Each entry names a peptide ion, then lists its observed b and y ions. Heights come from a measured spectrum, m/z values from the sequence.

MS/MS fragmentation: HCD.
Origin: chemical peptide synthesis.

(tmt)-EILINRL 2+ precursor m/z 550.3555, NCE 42
132.102;10 y1
288.203;9 y2
402.246;10 y3
472.297;83 b2
484.808;11 b6^2+
515.330;24 y4
585.381;100 b3
628.414;20 y5
698.465;37 b4
812.508;19 b5

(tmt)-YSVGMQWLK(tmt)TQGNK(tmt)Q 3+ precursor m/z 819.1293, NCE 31
147.076;62 y1
393.234;35 b1
480.266;12 b2
579.334;15 b3
631.385;22 y7^2+
636.355;15 b4
675.399;25 y4
687.927;22 y8^2+
776.442;100 b9^2+
780.967;27 y9^2+
826.965;43 b10^2+
844.996;18 y10^2+
890.995;35 b11^2+
895.455;30 b6
904.505;38 y6
939.027;27 y12^2+
976.527;18 b13^2+
988.561;12 y13^2+
1032.077;35 y14^2+

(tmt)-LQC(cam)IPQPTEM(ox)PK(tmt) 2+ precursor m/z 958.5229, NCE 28
343.254;21 b1
471.313;21 b2
473.328;53 y2
620.364;11 y3
631.344;37 b3
744.428;100 b4
947.507;26 y6
969.539;32 b6
1172.618;42 y8
1296.682;11 b9

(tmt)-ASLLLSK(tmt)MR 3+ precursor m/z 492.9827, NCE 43
175.119;72 y1
301.207;27 b1
306.159;8 y2
332.212;3 y3^2+
375.728;7 y4^2+
388.239;57 b2
432.270;5 y5^2+
488.812;7 y6^2+
501.323;100 b3
545.354;6 y7^2+
586.394;27 b7^2+
588.870;21 y8^2+
614.407;70 b4
663.417;4 y3
727.492;15 b5
750.449;17 y4
814.524;7 b6
863.533;15 y5
976.617;10 y6
1089.702;3 y7
1176.734;3 y8